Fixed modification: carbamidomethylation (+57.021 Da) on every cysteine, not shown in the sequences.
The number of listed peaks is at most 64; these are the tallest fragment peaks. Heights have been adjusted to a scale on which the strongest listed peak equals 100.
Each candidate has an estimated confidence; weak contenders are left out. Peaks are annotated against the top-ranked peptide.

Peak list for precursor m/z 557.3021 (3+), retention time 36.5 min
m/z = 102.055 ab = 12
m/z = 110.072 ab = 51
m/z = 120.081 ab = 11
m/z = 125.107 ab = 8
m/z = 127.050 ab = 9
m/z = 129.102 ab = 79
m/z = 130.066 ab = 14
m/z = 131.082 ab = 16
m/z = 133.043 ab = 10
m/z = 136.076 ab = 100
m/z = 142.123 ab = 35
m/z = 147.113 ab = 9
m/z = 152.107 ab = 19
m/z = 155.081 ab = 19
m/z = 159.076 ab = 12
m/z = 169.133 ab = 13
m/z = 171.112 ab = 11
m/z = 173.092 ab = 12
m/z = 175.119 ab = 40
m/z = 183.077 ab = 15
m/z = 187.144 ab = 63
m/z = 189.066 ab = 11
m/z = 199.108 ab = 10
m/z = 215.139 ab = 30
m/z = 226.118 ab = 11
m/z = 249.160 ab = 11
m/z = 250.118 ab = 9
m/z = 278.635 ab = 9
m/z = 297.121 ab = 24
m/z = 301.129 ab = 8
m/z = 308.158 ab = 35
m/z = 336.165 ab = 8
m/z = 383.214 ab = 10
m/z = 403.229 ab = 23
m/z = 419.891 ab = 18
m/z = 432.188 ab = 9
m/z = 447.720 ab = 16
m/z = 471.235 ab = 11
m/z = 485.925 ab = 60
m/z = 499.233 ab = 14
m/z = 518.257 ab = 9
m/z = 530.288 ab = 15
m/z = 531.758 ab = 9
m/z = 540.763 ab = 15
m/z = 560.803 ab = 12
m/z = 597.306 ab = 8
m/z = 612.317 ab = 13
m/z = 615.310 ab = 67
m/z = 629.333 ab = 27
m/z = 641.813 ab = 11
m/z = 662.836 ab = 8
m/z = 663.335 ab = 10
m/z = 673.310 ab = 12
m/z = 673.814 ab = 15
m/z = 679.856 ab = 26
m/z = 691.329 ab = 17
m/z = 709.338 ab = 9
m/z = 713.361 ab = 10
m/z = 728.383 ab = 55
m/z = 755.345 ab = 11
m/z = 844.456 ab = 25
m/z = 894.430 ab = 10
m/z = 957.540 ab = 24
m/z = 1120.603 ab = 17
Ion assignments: imm. E 102.055 | imm. H 110.072 | imm. Y 136.076 | int TP-CO 171.112 | y1 175.119 | a2 187.144 | int TP 199.108 | b2 215.139 | int HY 301.129 | y5++ 308.158 | int PTH 336.165 | y3 403.229 | y12+++ 485.925 | int PTHY 499.233 | y4 518.257 | y9++ 560.803 | int PTHYL 612.317 | y5 615.310 | y10++ 629.333 | y11++ 679.856 | b6 713.361 | y12++ 728.383 | y7 844.456 | y8 957.540 | y9 1120.603
First choice: LTPTHYLTKPDVER (firm)
PTMs: none; Precursor error: +0.6 ppm; Backbone bonds with an ion: 10 of 13; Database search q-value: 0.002; From protein: Dolichyl-diphosphooligosaccharide--protein glycosyltransferase subunit 2 (RPN2, A0ABI8AH34); Precursor neutral mass: 1668.884 Da

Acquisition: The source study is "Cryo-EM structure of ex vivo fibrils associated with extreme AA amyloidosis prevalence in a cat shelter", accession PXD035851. Organism: Felis catus. The peptides result from digestion with trypsin. Fragment spectra were generated by HCD and measured on Q Exactive.